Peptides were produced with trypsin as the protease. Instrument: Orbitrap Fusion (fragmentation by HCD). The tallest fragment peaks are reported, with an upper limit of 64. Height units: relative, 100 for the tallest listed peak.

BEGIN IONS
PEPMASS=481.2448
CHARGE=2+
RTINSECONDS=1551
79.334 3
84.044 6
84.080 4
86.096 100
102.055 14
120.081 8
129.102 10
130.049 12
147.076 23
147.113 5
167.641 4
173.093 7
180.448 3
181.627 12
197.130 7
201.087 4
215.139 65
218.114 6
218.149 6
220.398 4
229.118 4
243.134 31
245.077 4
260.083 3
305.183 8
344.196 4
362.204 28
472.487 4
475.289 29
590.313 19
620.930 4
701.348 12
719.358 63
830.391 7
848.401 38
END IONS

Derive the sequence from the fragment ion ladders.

Precursor (2+) at m/z 481.2448: neutral mass 960.475 Da.

Take water plus a proton (19.018) as the start and read the y series from the C-terminus:
y1 147.113: +128.095 = K
y2 218.149: +71.036 = A
y3 305.183: +87.034 = S
y4 362.204: +57.021 = G
y5 475.289: +113.085 = L/I
y6 590.313: +115.024 = D
y7 719.358: +129.045 = E
y8 848.401: +129.043 = E
From the end of the y ladder to the whole peptide (MH+): 113.08 = L/I

Match = LEEDLGSAK, mass (calc.) = 960.476 Da. The masses do not tell L from I, so that choice is not read from the ladders.

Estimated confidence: confident
Ion assignments: 84.044 -> immonium E-H2O | 84.080 -> immonium K-NH3 | 86.096 -> immonium L/I | 102.055 -> immonium E | 129.102 -> y1-H2O | 147.113 -> y1 | 173.093 -> y4-NH3^2+ | 215.139 -> a2 | 218.149 -> y2 | 229.118 -> internal-DL | 243.134 -> b2 | 245.077 -> internal-ED | 305.183 -> y3 | 344.196 -> y4-H2O | 362.204 -> y4 | 475.289 -> y5 | 590.313 -> y6 | 701.348 -> y7-H2O | 719.358 -> y7 | 830.391 -> y8-H2O | 848.401 -> y8